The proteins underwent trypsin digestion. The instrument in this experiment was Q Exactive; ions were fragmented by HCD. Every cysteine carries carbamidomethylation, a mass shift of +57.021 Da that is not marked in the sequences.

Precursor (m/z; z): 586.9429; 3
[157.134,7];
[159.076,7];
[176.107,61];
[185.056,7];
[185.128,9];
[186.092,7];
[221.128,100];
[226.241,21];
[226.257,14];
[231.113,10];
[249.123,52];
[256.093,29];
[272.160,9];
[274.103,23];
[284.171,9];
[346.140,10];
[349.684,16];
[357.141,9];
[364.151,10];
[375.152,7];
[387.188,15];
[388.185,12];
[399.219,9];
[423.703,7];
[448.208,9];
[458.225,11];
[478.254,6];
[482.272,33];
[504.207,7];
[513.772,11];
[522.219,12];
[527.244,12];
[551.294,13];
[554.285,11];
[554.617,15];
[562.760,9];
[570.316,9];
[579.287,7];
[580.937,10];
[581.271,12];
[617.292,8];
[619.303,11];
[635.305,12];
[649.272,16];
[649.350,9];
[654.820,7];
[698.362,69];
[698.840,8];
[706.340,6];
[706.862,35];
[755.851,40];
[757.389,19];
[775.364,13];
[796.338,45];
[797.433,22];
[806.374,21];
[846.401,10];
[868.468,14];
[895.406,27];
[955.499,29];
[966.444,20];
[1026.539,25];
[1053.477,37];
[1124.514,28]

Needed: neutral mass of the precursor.
Result 1757.807 Da; calc: (m/z − 1.00728) × 3.

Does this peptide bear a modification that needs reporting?
Affirmative: phosphorylation on S12.

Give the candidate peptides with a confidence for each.
FTDSALASAVFS(ph)PTHK
Match confidence: 95%
Lower-ranked matches: n/a

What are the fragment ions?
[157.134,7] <int. AL-CO>;
[159.076,7] <int. SA>;
[176.107,61] <none>;
[185.056,7] <none>;
[185.128,9] <int. AL>;
[186.092,7] <none>;
[221.128,100] <a2>;
[226.241,21] <none>;
[226.257,14] <none>;
[231.113,10] <b2-H2O>;
[249.123,52] <b2>;
[256.093,29] <int. DSA-H2O>;
[272.160,9] <int. SAL>;
[274.103,23] <int. DSA>;
[284.171,9] <y2>;
[346.140,10] <b3-H2O>;
[349.684,16] <y6-H3PO4++>;
[357.141,9] <none>;
[364.151,10] <b3>;
[375.152,7] <int. TDSA>;
[387.188,15] <int. DSAL>;
[388.185,12] <none>;
[399.219,9] <y7-H3PO4++>;
[423.703,7] <none>;
[448.208,9] <y7++>;
[458.225,11] <none>;
[478.254,6] <y9-H3PO4++>;
[482.272,33] <y4>;
[504.207,7] <b5-H2O>;
[513.772,11] <y10-H3PO4++>;
[522.219,12] <b5>;
[527.244,12] <y9++>;
[551.294,13] <y5-H3PO4>;
[554.285,11] <precursor-H3PO4+++>;
[554.617,15] <precursor-H3PO4+++ M+1>;
[562.760,9] <y10++>;
[570.316,9] <y11-H3PO4++>;
[579.287,7] <none>;
[580.937,10] <precursor-H2O+++>;
[581.271,12] <precursor-NH3+++>;
[617.292,8] <b6-H2O>;
[619.303,11] <y11++>;
[635.305,12] <b6>;
[649.272,16] <y5>;
[649.350,9] <y13-H3PO4++>;
[654.820,7] <y12++>;
[698.362,69] <y6-H3PO4>;
[698.840,8] <none>;
[706.340,6] <b7>;
[706.862,35] <y14-H3PO4++>;
[755.851,40] <y14++>;
[757.389,19] <y15-H3PO4++>;
[775.364,13] <b8-H2O>;
[796.338,45] <y6>;
[797.433,22] <y7-H3PO4>;
[806.374,21] <y15++>;
[846.401,10] <b9-H2O>;
[868.468,14] <y8-H3PO4>;
[895.406,27] <y7>;
[955.499,29] <y9-H3PO4>;
[966.444,20] <y8>;
[1026.539,25] <y10-H3PO4>;
[1053.477,37] <y9>;
[1124.514,28] <y10>

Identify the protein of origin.
Zinc finger CCCH domain-containing protein 30 (At2g41900, P93755), residues 499 to 514; number of other genes with the same peptide: 3.

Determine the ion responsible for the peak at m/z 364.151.
The signal at m/z 364.151 is annotated b3: the first 3 residues (FTD), charge 1+.

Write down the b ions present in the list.
b2, b3, b5, b6 and b7.

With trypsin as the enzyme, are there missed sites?
No site was missed.